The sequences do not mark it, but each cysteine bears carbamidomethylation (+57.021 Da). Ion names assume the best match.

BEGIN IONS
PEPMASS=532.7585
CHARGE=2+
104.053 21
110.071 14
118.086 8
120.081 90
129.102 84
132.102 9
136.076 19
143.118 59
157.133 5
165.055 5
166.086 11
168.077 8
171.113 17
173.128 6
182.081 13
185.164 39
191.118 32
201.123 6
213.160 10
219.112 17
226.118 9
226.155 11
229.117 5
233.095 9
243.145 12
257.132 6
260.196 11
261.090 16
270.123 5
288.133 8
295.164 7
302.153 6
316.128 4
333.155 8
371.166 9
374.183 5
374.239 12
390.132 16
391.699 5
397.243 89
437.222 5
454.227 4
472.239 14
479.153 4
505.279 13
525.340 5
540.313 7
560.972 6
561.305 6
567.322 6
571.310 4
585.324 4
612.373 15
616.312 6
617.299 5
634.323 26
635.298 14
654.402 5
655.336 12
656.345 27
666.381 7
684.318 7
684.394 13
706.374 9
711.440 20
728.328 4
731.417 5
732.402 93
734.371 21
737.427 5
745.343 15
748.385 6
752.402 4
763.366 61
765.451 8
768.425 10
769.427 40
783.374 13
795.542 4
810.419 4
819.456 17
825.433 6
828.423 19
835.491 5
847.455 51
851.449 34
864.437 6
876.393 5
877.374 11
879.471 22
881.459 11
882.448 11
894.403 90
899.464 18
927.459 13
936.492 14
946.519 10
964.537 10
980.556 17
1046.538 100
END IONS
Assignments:
104.053: M immonium
132.102: y1+
143.118: a2+
171.113: b2+
260.196: y2+
302.153: b3+
374.183: int(MNK)
374.239: y3+
390.132: int(MEE)
505.279: y4+
616.312: y5-H2O+
617.299: y5-NH3+
634.323: y5+
763.366: y6+
876.393: y7-H2O+
877.374: y7-NH3+
894.403: y7+
ID: GLMEEMNKL
Confidence: very strong
Modified residues: none; Elemental formula: C44H77N11O15S2; Calculated monoisotopic mass: 1063.5042 Da; Precursor error: -1.6 ppm; Explained intensity: 22%; Cleavages seen: 7 of 8; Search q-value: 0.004; Neutral mass: 1063.502 Da; Stretches of unproven order: G1-L2

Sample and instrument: Recorded for this sample: organism: Homo sapiens infected with Mycobacterium bovis BCG; strain: THP-1; material: macrophage-like cells (PMA-differentiated); treatment: infection with BCG-GFP; extract: HLA class I-bound peptides (W6/32 immunoprecipitation); fraction: pooled even HPLC fractions. Keep in mind that nobody digested this sample with a protease before measuring it. The mass spectrometer was Orbitrap Fusion Lumos.